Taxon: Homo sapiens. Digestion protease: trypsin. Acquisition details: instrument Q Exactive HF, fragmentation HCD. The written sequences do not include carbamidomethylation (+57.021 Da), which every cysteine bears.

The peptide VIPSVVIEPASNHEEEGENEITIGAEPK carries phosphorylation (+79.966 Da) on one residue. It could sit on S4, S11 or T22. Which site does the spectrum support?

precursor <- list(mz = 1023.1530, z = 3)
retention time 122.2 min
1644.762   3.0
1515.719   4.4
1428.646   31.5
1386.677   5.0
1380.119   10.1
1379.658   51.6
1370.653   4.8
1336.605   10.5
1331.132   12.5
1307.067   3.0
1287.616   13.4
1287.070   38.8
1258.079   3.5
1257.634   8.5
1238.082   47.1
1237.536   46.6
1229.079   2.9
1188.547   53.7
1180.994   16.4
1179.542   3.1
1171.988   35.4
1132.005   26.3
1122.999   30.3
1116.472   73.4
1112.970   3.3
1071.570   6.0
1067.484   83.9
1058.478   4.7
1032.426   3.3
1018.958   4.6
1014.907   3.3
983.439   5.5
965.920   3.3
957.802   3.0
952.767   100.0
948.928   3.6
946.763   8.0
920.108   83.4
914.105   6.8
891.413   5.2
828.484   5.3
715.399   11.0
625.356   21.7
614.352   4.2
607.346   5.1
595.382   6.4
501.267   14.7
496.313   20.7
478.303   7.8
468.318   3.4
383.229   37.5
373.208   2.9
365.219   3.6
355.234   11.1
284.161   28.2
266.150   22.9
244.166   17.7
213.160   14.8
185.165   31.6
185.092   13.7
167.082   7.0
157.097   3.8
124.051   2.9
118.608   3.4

So it is S11: VIPSVVIEPAS[Phospho]NHEEEGENEITIGAEPK. There is a fit between b5 at 496.313 and b6 at 595.382 and S11, and none between b5 at 496.313 and b6 at 595.382 and S4. Placement on S11 fits y7 at 715.399, y10 at 1071.570 and y12 at 1257.634; placement on T22 does not.

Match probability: 0.99
Assigned peaks: y2 244.166; y3 373.208; y5 501.267; y6 614.352; y7 715.399; y8 828.484; y10 1071.570; y12 1257.634; y13 1386.677; y14 1515.719; y15 1644.762; y16++ 891.413; b2 213.160; b5 496.313; b6 595.382; y21-NH3++ 1171.988; b5-H2O 478.303; a2 185.165; a5 468.318